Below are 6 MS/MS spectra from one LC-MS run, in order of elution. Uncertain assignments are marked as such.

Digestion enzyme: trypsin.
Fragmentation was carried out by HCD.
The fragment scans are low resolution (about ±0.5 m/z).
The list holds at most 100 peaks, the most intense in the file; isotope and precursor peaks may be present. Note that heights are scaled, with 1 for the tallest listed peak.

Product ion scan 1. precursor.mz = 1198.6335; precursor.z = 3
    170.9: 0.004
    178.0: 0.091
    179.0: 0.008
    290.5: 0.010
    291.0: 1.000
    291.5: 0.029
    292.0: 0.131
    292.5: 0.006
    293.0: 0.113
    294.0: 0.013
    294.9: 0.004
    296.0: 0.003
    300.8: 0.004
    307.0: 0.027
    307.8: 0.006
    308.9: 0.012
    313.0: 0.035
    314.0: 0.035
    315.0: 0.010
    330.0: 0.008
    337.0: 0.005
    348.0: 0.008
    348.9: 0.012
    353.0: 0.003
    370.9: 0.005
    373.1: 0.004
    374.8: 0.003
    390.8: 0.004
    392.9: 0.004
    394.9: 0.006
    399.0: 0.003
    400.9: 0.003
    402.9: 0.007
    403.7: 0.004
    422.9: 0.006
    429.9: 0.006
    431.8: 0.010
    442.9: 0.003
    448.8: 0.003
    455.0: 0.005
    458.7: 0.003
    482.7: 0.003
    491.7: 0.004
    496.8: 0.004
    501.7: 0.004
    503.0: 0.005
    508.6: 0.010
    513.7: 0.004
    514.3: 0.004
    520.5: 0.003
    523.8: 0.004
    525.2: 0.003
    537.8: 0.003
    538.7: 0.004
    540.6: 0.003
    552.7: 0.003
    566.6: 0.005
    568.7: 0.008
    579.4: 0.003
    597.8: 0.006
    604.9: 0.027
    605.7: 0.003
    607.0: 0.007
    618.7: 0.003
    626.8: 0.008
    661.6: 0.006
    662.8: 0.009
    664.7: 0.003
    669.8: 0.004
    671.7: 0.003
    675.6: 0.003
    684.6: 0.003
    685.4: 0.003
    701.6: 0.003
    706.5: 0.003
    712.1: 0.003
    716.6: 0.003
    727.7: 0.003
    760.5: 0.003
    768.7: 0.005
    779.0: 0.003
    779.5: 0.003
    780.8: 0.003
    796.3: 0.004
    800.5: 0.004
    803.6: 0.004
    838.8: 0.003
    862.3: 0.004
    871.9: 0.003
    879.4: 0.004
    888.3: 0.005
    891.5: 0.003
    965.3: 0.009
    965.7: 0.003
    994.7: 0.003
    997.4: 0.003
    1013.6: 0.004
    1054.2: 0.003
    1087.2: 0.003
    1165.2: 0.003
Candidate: LVGAQVQHITFQHWLPKVLGEAGM[Carbamidomethyl]KMLGEYR
P(correct): 0.05
Alternatives: LVGAQVQHITFQHWLPKVLGEAGMKM[Carbamidomethyl]LGEYR - 0.05; [Carbamidomethyl]-LVGAQVQHITFQHWLPKVLGEAGMKMLGEYR - 0.05; LVGAQVQH[Carbamidomethyl]ITFQHWLPKVLGEAGMKMLGEYR - 0.05
Peak labels for the leading candidate: -

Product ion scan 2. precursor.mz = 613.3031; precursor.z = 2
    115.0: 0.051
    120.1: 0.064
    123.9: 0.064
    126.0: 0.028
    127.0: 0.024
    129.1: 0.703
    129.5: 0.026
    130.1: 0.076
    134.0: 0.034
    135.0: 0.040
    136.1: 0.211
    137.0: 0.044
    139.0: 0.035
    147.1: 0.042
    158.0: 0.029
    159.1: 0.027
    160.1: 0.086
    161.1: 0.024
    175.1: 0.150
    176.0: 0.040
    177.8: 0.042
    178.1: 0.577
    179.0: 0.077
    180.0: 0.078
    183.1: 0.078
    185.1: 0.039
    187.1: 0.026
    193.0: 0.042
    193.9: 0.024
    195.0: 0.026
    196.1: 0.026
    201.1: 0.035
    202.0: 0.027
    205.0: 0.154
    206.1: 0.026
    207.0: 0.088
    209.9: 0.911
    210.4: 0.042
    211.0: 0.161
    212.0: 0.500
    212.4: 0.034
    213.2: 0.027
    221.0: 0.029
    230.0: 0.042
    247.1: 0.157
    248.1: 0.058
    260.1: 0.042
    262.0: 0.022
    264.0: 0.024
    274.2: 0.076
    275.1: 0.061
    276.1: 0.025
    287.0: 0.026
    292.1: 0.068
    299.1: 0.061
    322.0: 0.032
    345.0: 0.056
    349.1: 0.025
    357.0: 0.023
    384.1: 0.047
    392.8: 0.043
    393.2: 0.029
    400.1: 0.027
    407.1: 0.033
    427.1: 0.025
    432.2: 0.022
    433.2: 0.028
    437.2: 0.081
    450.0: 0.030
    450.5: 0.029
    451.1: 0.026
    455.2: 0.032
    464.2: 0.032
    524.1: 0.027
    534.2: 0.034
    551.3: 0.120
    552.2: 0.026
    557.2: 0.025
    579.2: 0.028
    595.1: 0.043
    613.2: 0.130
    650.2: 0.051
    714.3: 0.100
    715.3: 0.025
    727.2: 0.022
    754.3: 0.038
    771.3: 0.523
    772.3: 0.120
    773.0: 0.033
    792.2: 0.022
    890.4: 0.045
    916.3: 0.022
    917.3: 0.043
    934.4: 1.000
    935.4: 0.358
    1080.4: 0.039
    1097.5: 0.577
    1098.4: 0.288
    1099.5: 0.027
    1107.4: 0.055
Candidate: KYYGYTGAFR
P(correct): 0.99
Alternatives: none found
Calculated mass: 1224.5928 Da
Peak labels:
* 120.1 = Imm-F
* 136.1 = Imm-Y
* 175.1 = y1
* 274.2 = b2-H2O
* 292.1 = b2
* 393.2 = y3
* 432.2 = y4-H2O
* 433.2 = y4-NH3
* 437.2 = b3-H2O
* 455.2 = b3
* 534.2 = y5-NH3
* 551.3 = y5
* 552.2 = y5 isotope
* 714.3 = y6
* 715.3 = y6 isotope
* 754.3 = y7-NH3
* 771.3 = y7
* 772.3 = y7 isotope
* 917.3 = y8-NH3
* 934.4 = y8
* 935.4 = y8 isotope
* 1097.5 = y9
* 1098.4 = y9 isotope

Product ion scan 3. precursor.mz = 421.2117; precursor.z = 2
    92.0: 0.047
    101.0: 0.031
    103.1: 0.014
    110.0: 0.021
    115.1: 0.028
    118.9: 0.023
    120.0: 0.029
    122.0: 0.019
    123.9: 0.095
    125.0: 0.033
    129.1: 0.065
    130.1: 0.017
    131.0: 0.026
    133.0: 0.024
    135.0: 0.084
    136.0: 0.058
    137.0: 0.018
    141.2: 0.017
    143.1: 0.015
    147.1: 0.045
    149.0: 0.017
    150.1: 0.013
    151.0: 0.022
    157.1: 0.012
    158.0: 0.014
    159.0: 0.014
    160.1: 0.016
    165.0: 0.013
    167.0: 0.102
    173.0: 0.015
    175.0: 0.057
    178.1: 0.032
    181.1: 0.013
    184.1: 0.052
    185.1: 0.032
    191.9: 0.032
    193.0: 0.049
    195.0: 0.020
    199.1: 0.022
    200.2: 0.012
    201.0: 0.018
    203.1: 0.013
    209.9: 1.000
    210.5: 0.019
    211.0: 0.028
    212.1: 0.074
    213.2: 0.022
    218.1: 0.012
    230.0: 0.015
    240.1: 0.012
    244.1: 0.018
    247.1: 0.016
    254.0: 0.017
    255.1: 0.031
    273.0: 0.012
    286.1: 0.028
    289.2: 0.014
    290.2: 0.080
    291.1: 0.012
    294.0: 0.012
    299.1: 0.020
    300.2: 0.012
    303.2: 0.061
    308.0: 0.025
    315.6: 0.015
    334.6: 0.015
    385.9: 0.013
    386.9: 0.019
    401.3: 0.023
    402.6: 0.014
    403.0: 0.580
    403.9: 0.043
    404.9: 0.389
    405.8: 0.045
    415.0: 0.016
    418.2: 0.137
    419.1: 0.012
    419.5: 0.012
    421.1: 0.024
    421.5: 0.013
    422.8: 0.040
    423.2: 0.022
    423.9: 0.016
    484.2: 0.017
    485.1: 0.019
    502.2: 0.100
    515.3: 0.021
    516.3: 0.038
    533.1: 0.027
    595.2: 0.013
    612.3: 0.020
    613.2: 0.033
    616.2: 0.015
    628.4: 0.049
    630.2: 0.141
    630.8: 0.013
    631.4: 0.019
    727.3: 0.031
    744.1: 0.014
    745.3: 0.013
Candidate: PNPDDRK
P(correct): 0.90
Alternatives: none found
Calculated mass: 840.4090 Da
Peak labels:
* 129.1 = y1-H2O
* 147.1 = y1
* 184.1 = a2
* 212.1 = b2
* 303.2 = y2
* 401.3 = y3-NH3
* 418.2 = y3
* 419.1 = y3 isotope
* 516.3 = y4-NH3
* 630.2 = y5
* 727.3 = y6-NH3

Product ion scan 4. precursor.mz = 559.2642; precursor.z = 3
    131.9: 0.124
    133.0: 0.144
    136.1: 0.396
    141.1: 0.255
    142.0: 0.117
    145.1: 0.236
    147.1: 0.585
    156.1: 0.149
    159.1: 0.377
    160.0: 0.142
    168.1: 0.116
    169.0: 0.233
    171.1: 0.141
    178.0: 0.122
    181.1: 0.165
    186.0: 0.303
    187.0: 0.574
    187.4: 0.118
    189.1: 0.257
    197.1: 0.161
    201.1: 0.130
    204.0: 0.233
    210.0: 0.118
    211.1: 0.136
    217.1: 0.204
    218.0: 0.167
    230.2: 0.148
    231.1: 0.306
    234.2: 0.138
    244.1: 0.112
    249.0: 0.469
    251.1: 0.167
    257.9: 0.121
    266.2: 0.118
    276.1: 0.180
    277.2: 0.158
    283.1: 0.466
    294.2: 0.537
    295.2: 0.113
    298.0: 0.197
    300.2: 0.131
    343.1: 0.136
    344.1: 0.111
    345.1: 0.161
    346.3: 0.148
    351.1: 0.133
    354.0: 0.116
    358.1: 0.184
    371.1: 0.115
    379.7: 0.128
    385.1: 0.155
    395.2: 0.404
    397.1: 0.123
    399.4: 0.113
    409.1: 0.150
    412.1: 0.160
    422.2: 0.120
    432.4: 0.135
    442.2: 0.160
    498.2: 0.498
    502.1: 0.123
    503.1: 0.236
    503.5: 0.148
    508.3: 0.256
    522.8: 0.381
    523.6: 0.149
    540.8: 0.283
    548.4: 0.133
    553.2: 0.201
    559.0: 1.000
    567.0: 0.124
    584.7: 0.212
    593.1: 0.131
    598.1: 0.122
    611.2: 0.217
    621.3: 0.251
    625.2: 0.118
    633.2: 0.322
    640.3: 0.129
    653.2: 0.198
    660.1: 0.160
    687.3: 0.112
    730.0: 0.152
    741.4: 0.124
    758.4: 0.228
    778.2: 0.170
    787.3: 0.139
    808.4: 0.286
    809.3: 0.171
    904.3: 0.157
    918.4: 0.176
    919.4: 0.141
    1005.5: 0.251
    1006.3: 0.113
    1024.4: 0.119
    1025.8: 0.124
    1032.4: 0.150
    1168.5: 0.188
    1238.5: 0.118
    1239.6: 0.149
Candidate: [Carbamidomethyl]-SSEFYSC[Carbamidomethyl]HLITFK
P(correct): 0.70
Alternatives: none found
Peak labels:
* 136.1 = Imm-Y
* 145.1 = b1
* 147.1 = y1
* 204.0 = a2
* 276.1 = y2-H2O
* 294.2 = y2
* 379.7 = y6 2+ or b6 2+
* 395.2 = y3
* 503.1 = y8 2+
* 508.3 = y4
* 553.2 = parent-H2O 3+
* 584.7 = b9 2+ or y9 2+
* 621.3 = y5
* 741.4 = y6-NH3
* 758.4 = y6
* 918.4 = y7 or b7
* 1005.5 = y8
* 1006.3 = y8 isotope
* 1168.5 = b9 or y9

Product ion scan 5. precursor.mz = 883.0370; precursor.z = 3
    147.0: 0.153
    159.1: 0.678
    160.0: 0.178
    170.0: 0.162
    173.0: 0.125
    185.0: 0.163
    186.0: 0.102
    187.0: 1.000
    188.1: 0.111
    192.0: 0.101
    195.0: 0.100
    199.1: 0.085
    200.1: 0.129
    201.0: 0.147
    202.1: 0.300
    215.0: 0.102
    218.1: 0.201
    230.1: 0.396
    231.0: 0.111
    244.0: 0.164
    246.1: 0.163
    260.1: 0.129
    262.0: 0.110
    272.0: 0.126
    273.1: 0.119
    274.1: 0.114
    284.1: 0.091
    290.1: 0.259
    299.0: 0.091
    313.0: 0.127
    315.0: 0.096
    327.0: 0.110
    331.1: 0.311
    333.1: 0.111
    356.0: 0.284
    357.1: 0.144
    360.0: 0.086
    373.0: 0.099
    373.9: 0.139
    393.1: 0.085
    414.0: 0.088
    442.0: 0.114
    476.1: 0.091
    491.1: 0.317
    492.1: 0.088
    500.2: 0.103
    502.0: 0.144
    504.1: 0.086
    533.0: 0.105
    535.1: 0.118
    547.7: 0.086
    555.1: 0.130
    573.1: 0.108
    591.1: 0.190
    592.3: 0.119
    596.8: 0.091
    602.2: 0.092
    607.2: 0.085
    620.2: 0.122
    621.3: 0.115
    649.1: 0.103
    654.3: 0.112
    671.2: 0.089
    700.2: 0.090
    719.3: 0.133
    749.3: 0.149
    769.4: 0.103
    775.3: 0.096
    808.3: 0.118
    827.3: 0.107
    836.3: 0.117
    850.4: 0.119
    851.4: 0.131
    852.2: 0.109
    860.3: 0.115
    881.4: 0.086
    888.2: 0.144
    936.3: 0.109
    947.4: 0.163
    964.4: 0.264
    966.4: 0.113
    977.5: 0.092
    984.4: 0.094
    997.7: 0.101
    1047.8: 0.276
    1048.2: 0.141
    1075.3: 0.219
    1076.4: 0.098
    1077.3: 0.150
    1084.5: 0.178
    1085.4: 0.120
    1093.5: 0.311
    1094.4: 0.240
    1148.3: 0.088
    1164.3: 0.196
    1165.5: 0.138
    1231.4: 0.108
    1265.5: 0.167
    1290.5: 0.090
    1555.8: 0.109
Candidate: unassigned

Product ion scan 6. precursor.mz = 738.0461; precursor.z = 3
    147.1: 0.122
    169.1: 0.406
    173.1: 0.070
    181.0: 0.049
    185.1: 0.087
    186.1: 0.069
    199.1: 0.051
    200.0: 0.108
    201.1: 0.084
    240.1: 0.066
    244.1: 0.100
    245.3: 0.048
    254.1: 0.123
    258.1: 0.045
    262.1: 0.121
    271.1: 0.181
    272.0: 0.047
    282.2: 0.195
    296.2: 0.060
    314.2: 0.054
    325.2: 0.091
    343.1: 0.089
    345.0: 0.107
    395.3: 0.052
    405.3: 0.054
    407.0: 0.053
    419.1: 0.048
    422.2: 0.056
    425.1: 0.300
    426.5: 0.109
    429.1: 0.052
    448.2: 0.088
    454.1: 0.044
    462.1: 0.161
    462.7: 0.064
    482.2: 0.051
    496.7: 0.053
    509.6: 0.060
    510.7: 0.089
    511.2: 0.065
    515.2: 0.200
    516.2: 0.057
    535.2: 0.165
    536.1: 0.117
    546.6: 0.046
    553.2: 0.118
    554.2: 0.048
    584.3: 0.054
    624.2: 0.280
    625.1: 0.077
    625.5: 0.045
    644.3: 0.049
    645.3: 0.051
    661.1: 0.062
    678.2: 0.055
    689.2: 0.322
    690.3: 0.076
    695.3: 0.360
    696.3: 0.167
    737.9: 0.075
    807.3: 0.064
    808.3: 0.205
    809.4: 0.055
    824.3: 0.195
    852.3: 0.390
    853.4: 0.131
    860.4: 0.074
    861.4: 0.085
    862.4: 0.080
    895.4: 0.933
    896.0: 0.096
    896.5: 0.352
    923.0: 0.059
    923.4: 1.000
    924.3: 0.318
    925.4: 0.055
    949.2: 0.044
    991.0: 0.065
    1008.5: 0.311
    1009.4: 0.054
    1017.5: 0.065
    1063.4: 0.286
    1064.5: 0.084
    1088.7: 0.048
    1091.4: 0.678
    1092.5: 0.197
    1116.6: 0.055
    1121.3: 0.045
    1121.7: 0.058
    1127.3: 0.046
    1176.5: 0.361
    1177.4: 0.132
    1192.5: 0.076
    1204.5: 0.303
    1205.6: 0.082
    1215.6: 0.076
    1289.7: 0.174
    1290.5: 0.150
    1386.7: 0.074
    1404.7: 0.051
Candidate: no peptide assigned